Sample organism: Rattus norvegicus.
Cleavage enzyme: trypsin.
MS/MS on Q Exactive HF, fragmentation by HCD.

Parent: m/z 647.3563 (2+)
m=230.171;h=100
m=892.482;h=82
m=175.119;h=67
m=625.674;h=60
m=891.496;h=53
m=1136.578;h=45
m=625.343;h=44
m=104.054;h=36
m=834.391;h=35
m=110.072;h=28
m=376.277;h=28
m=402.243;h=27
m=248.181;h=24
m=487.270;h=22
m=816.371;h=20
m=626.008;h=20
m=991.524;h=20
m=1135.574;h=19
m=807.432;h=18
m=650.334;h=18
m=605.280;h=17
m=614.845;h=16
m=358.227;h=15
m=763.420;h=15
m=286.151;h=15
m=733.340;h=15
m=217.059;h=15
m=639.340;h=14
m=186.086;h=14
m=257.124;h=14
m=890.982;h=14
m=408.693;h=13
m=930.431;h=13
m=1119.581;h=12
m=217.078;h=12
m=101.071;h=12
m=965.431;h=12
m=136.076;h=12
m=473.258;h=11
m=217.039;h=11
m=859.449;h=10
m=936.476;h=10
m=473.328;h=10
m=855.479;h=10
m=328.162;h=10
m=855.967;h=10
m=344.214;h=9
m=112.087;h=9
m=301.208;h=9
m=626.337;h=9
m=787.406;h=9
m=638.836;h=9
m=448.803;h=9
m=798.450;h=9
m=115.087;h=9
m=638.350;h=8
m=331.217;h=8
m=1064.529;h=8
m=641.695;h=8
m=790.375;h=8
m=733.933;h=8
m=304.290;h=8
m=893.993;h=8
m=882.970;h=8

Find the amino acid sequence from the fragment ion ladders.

Converting the precursor at m/z 647.3563 (2+) to neutral mass gives 1292.698 Da.

y ladder as read from the C-terminus, with water plus a proton (19.018) as the base:
y1 175.119: +156.101 = R
y3 402.243: +227.124 = tentatively A + R, or L/I + N, or Q + V, order unknown
y? 807.432: +405.189 = residues not identified by this step
y? 936.476: +129.044 = E
From the end of the y ladder to the whole peptide (MH+): 357.23 = Q with the terminal +229.16

b fragments, read from the N-terminus, starting with one proton (1.007):
b1 358.227: +357.220 = Q with the terminal +229.16
b2 487.270: +129.043 = E
b3 650.334: +163.064 = Y
b4 763.420: +113.086 = L/I
b6 991.524: +228.104 = tentatively D + L/I, or E + V, or M + P, or N + N, order unknown
b7 1119.581: +128.057 = Q
Between the last b ion and the whole peptide (MH+ - H2O): 156.11 = R

From b 763.420, y 402.243 and the neutral mass: 129.05 = E
From b 991.524, y 402.243 and the neutral mass: 99.05 = V

The peptide (+229.16)-QEYLEVQR is the match, with a theoretical mass of 1292.693 Da. The steps do not tell L from I, so the letters chosen there are not shown by the ladders.

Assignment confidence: 99%
Peak labels:
175.119,y1
402.243,y3
807.432,y6
936.476,y7
358.227,b1
487.270,b2
650.334,b3
763.420,b4
991.524,b6
1119.581,b7
286.151,y2-17
638.350,precursor-18^2
638.836,precursor-17^2
101.071,imm. Q
112.087,imm. R-17
136.076,imm. Y
230.171,whole tag